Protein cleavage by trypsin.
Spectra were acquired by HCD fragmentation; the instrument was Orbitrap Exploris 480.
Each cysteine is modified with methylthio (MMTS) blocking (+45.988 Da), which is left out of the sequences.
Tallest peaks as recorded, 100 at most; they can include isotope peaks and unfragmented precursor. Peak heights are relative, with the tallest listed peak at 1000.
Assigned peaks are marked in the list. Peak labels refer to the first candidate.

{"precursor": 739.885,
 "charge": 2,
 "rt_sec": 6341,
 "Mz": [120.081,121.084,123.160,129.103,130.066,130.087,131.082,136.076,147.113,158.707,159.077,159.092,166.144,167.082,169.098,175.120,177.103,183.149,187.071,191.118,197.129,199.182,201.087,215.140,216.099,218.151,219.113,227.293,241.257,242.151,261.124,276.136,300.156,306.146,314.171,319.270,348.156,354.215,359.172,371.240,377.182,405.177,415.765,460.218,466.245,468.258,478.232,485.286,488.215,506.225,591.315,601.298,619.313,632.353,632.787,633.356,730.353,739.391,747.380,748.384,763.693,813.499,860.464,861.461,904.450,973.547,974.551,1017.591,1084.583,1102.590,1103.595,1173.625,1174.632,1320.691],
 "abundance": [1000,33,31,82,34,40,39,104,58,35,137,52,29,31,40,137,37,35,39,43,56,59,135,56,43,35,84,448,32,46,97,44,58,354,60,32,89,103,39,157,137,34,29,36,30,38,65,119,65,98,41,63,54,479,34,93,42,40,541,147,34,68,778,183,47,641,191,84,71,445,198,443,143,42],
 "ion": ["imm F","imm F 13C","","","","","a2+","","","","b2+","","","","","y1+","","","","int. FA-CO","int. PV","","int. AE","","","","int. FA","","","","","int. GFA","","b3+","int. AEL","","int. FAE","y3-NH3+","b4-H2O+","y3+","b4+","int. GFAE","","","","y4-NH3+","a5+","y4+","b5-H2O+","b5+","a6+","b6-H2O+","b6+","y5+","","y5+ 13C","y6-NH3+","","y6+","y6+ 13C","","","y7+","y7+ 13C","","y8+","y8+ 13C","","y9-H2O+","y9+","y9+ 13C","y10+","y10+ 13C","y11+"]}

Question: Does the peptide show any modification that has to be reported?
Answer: No reportable modification.

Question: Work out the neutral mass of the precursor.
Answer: 1477.755 Da, i.e. (m/z − 1.00728) × 2.

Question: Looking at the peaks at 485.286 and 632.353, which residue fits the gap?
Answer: With a residue mass of 147.068, phenylalanine (F) matches the gap of 147.067.

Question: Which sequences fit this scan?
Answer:
  TGFAELIDFNPVR: 99%

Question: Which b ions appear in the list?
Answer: b2, b3, b4, b5 and b6.

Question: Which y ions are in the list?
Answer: y1, y3, y4, y5, y6, y7, y8, y9, y10 and y11.

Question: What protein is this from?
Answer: Galactokinase (GAL1, Q9SEE5), residues 219 to 231; number of other genes with the same peptide: 2.